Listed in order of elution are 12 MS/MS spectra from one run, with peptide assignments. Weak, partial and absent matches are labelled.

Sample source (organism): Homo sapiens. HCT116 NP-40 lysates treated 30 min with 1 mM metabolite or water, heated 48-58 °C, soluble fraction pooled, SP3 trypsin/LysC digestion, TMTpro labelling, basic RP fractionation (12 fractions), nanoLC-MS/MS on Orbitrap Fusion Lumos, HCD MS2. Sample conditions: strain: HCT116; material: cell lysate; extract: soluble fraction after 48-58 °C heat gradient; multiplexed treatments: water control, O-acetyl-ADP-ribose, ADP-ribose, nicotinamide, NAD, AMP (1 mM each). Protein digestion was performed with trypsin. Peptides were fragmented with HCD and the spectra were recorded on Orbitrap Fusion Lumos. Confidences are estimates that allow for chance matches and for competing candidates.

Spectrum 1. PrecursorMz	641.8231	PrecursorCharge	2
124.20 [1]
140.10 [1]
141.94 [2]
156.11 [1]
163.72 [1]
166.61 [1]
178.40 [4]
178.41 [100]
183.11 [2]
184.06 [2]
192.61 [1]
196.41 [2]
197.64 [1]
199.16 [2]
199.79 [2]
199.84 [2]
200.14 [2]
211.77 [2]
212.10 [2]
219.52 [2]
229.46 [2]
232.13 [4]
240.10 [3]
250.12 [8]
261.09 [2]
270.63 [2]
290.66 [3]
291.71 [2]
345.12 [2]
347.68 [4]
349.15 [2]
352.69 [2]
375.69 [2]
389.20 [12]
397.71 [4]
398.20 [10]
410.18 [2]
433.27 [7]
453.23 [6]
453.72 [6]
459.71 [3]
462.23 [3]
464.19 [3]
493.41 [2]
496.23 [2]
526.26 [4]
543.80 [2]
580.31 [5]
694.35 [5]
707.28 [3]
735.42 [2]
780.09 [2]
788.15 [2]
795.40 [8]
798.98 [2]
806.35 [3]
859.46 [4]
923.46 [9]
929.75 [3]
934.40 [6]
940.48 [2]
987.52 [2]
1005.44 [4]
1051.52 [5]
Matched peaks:
y2 232.13
b1 433.27
b2 580.31
b3 694.35
b4 795.40
b5-CH4SO 859.46
b5 923.46
b6-CH4SO 987.52
b6 1051.52
Rank 1: [+304.2071]-QM[+15.9949]NTQQVN (0.85); else something unlisted (0.15)
Precursor mass error: +0.7 ppm

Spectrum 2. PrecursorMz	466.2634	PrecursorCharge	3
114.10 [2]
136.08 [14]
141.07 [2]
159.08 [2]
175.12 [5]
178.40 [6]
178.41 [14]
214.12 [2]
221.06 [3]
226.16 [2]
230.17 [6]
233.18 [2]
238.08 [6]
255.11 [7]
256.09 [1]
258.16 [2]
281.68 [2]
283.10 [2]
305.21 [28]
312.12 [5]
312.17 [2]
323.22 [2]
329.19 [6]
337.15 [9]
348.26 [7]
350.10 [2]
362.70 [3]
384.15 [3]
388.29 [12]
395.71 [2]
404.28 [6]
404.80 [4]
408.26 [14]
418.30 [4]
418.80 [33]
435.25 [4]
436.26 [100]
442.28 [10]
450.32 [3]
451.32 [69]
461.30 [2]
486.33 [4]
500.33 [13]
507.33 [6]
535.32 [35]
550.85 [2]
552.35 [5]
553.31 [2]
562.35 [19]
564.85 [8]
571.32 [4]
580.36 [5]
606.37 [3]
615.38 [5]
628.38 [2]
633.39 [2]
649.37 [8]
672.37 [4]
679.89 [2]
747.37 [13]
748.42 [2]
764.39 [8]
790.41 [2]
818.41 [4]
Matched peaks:
int. VN 214.12
y1(2+) 226.16
y2(2+) 281.68
intact tag 305.21
a1 408.26
b1 436.26
y1 451.32
a2 507.33
b2 535.32
y2 562.35
y3-H2O 615.38
y3 633.39
b3 649.37
b4-NH3 747.37
y4 748.42
b4 764.39
b5-NH3 818.41
Rank 1: [+304.2071]-MVNDAE[-18.0106]K[+304.2071] (0.85); else something unlisted (0.15)
Precursor mass error: +0.5 ppm

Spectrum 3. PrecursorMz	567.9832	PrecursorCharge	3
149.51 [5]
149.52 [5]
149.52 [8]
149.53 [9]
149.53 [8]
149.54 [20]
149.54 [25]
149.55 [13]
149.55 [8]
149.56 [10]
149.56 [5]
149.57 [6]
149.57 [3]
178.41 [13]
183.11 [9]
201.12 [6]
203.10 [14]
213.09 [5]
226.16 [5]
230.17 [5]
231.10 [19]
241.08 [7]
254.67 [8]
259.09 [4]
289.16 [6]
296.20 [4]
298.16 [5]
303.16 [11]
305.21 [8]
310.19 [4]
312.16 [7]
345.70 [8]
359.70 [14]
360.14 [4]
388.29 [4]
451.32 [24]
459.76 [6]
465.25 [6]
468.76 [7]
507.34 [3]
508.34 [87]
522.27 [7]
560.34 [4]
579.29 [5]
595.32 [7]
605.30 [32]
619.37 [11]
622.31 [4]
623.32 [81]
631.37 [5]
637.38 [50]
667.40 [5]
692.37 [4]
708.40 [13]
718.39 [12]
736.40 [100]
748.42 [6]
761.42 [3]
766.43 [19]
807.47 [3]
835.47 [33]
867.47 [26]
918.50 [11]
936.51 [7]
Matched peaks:
int. VT-H2O 183.11
int. VT 201.12
int. TE-CO 203.10
int. TE-H2O 213.09
y1(2+) 226.16
int. TE 231.10
int. EE-H2O 241.08
y2(2+) 254.67
int. EE 259.09
intact tag 305.21
y3-H2O(2+) 310.19
int. TEE 360.14
y1 451.32
b1 465.25
y2 508.34
b2 522.27
a3 595.32
b3-H2O 605.30
y3-H2O 619.37
b3 623.32
y3 637.38
a4 708.40
b4-H2O 718.39
b4 736.40
y4-H2O 748.42
y4 766.43
a5 807.47
b5 835.47
y5 867.47
b6-H2O 918.50
b6 936.51
Rank 1: [+304.2071]-C[+57.0215]GTIVTEEGK[+304.2071] (0.99)
Precursor mass error: +0.8 ppm

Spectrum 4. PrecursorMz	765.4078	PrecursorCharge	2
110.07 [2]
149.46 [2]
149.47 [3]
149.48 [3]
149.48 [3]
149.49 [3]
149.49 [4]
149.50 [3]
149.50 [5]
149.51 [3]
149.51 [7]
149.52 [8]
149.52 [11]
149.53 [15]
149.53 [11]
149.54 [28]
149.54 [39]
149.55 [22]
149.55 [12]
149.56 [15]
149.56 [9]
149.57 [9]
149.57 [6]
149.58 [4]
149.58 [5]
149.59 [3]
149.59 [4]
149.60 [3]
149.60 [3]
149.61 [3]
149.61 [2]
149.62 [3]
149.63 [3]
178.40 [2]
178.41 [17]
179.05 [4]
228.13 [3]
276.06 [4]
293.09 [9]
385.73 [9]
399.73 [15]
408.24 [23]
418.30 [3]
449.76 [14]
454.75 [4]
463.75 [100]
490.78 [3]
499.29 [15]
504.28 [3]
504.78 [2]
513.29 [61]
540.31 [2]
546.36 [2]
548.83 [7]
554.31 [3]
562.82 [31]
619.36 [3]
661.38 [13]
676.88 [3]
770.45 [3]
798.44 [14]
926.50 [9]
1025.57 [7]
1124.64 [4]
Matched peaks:
Imm-H 110.07
y1 179.05
int. QV 228.13
y2-NH3 276.06
y2 293.09
b1 418.30
b5-H2O(2+) 454.75
b5(2+) 463.75
b6-H2O(2+) 504.28
b6-NH3(2+) 504.78
b6(2+) 513.29
b2 546.36
b7-NH3(2+) 554.31
b7(2+) 562.82
b8(2+) 619.36
b3 661.38
a4 770.45
b4 798.44
b5 926.50
b6 1025.57
b7 1124.64
Rank 1: [+304.2071]-IQDHQVVINC[+57.0215] (0.99)
Precursor mass error: +1.2 ppm

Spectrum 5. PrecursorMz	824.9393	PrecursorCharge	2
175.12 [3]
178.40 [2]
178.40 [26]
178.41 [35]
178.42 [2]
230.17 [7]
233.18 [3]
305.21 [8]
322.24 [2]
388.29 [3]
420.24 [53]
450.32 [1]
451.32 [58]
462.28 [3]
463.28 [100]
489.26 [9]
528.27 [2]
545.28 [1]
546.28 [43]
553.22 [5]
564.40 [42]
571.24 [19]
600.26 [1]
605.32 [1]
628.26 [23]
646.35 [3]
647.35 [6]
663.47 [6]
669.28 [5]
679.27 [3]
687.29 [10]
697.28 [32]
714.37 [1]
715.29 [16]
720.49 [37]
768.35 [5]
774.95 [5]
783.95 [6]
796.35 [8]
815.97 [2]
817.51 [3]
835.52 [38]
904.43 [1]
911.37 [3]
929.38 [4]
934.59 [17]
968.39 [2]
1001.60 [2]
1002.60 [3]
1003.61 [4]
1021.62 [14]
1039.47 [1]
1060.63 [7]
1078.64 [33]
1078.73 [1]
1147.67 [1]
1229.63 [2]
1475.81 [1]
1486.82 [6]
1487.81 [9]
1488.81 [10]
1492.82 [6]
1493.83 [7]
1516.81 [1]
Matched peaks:
intact tag 305.21
b1 420.24
y1 451.32
b2-H2O 553.22
y2 564.40
b2 571.24
a3 600.26
b3 628.26
y3 663.47
a4 687.29
b4-H2O 697.28
b4 715.29
y4 720.49
b5-H2O 796.35
y5-H2O 817.51
y5 835.52
b6-H2O 911.37
b6 929.38
y6 934.59
b7-H2O 968.39
y7-H2O 1003.61
y7 1021.62
y8-H2O 1060.63
y8 1078.64
y9 1229.63
Rank 1: [+304.2071]-DC[+47.9847]GSVDGVIK[+304.2071] (0.90)
Precursor mass error: +0.3 ppm

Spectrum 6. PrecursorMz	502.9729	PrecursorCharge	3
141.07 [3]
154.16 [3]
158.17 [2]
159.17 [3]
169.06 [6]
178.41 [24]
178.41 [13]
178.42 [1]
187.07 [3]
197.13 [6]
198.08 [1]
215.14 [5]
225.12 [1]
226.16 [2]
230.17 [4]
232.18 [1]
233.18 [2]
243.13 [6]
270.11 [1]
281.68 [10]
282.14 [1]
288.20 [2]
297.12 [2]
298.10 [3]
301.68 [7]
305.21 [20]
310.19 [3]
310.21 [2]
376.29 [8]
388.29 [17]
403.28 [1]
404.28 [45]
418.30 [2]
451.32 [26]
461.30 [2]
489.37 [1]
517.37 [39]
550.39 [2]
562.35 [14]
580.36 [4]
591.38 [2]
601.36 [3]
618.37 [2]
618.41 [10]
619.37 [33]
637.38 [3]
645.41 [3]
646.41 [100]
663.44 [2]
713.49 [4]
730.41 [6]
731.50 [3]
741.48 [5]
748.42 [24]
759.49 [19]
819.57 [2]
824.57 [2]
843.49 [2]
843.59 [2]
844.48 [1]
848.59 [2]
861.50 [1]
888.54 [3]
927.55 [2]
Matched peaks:
int. GE[-18.0106]-CO 141.07
int. GE[-18.0106] 169.06
int. EG 187.07
int. LE-CO 215.14
int. LE-H2O 225.12
y1(2+) 226.16
int. LE 243.13
y2(2+) 281.68
int. EGE[-18.0106] 298.10
y3-NH3(2+) 301.68
intact tag 305.21
y3(2+) 310.19
a1 376.29
b1 404.28
y1 451.32
a2 489.37
b2 517.37
y2 562.35
y3-H2O 601.36
a3 618.41
y3 619.37
b3 646.41
y4-H2O 730.41
a4 731.50
b4-H2O 741.48
y4 748.42
b4 759.49
y5-H2O 843.49
y5-NH3 844.48
y5 861.50
b5 888.54
b6-H2O 927.55
Rank 1: [+304.2071]-VLELEGE[-18.0106]K[+304.2071] (0.80); else something unlisted (0.20)

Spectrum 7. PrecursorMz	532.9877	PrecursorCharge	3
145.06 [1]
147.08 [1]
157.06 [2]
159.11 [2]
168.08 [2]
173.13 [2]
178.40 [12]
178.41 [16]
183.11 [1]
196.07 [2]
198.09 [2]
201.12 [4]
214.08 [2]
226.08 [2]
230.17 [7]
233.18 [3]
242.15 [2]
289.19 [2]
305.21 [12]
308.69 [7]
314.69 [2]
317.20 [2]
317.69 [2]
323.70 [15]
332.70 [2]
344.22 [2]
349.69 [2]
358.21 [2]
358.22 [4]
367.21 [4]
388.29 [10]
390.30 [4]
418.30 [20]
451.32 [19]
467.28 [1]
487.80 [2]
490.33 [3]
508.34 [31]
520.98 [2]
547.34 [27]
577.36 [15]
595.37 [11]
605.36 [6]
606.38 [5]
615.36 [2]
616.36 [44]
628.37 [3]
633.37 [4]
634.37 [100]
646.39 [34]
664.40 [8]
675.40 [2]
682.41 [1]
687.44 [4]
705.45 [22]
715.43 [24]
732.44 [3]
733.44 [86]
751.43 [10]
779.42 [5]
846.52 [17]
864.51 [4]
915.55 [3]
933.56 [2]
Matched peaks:
int. SS[-18.0106] 157.06
int. LS-CO 173.13
int. LS-H2O 183.11
int. SS[-18.0106]G-H2O 196.07
int. LS 201.12
int. SS[-18.0106]G 214.08
y3(2+) 289.19
intact tag 305.21
y4-H2O(2+) 323.70
y4(2+) 332.70
y5-H2O(2+) 367.21
a1 390.30
b1 418.30
y1 451.32
y2-H2O 490.33
y2 508.34
b2 547.34
y3 577.36
a3 606.38
b3-H2O 616.36
b3 634.37
y4-H2O 646.39
y4 664.40
a4 705.45
b4-H2O 715.43
b4 733.44
y5 751.43
b5 846.52
y6 864.51
b6-H2O 915.55
b6 933.56
Rank 1: [+304.2071]-IESVLSSS[-18.0106]GK[+304.2071] (0.50); else [+304.2071]-IESVLSS[-18.0106]SGK[+304.2071] (0.40)

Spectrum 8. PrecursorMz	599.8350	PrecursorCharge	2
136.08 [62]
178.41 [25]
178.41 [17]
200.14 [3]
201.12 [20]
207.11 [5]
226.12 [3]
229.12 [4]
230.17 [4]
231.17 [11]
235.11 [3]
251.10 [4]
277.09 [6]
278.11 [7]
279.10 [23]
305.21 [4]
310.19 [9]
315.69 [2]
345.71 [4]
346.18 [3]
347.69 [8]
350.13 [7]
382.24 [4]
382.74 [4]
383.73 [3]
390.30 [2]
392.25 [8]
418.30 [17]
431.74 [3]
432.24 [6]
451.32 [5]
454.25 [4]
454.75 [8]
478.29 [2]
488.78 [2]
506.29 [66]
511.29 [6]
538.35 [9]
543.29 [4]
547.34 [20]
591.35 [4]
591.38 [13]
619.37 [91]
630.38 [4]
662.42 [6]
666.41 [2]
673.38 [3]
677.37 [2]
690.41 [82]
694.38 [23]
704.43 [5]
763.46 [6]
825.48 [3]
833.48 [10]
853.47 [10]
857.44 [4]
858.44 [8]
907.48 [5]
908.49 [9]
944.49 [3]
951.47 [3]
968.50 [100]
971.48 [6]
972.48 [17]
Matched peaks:
Imm-Y 136.08
int. DI-CO 201.12
int. AY-CO 207.11
int. DI 229.12
y2 231.17
int. AY 235.11
int. YD-CO 251.10
int. YD 279.10
intact tag 305.21
int. AYD 350.13
b1 392.25
a2 478.29
b2 506.29
a3 591.38
b3 619.37
a4 662.42
b4-NH3 673.38
b4 690.41
a5 825.48
b5 853.47
b6-NH3 951.47
b6 968.50
Rank 1: [+304.2071]-SNLAYDIV (0.99)
Precursor mass error: -1.0 ppm

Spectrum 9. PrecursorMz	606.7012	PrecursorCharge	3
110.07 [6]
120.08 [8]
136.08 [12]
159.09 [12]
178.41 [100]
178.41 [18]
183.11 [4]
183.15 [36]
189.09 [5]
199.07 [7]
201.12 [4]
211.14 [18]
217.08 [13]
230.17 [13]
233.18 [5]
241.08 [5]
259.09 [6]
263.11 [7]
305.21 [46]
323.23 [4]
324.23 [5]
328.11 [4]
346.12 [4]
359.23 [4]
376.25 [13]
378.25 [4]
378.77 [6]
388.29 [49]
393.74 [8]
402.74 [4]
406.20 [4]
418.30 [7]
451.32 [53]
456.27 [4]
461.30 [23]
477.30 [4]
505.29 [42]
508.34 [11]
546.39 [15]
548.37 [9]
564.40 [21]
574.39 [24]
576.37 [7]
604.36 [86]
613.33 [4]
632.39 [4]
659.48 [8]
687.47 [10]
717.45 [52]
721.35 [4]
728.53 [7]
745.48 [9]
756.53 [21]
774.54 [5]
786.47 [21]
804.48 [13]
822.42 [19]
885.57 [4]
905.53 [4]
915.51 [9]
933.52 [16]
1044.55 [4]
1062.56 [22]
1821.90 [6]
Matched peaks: no assignments
Rank 1: unassigned

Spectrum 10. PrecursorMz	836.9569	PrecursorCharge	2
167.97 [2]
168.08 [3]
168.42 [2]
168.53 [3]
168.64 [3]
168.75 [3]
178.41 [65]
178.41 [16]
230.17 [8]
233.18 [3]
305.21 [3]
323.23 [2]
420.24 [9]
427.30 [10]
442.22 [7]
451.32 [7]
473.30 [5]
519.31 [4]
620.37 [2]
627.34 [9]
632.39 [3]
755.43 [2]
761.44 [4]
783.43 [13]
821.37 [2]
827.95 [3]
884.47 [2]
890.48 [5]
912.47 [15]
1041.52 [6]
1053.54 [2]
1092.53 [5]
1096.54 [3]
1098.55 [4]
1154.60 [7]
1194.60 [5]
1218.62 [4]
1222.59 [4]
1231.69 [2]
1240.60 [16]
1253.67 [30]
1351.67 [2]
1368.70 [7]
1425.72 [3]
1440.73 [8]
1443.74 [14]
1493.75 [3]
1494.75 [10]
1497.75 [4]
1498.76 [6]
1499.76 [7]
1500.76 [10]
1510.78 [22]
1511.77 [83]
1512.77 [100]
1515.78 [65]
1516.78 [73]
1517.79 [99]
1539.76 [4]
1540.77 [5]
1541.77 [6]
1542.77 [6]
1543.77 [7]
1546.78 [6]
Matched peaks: no assignments
Rank 1: unknown

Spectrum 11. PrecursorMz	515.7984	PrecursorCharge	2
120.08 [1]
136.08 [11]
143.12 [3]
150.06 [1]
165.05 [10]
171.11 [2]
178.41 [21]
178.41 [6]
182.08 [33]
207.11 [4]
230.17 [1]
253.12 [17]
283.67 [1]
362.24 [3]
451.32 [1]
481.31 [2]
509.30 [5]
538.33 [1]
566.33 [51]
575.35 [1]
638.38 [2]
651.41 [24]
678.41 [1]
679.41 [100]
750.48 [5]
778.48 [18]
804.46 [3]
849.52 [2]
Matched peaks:
Imm-F 120.08
Imm-Y 136.08
int. GL-CO 143.12
int. GL 171.11
y1 182.08
y2 253.12
b1 362.24
a2 481.31
b2 509.30
a3 538.33
b3 566.33
a4 651.41
b4 679.41
a5 750.48
b5 778.48
b6 849.52
Rank 1: [+304.2071]-GFGLVAY (0.99)
Precursor mass error: +0.3 ppm

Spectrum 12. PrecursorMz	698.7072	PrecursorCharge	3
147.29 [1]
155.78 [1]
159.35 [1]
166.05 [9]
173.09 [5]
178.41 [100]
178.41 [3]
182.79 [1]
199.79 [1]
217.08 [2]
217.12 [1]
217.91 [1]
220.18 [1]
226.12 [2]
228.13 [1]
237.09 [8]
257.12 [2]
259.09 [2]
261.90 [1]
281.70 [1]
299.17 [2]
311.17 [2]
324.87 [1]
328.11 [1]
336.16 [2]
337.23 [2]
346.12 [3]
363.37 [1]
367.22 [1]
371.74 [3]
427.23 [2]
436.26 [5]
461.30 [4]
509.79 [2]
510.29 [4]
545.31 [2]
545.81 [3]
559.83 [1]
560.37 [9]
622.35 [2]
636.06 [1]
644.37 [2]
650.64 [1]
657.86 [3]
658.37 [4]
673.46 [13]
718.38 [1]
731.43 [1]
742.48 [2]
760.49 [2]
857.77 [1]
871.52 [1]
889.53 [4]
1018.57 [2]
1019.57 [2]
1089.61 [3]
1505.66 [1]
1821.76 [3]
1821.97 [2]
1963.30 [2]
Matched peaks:
y1 166.05
y2-CH4SO 173.09
int. GAV 228.13
y2 237.09
int. QGA 257.12
int. AVQ 299.17
int. SEE-H2O 328.11
y3 336.16
int. SEE 346.12
b2 461.30
b3 560.37
b4 673.46
b5-H2O 742.48
b5 760.49
b6-H2O 871.52
b6 889.53
b7 1018.57
b8 1089.61
Rank 1: [+304.2071]-GVVISEEAATAAVQGAVAM[+15.9949] (0.99)
Precursor mass error: -0.1 ppm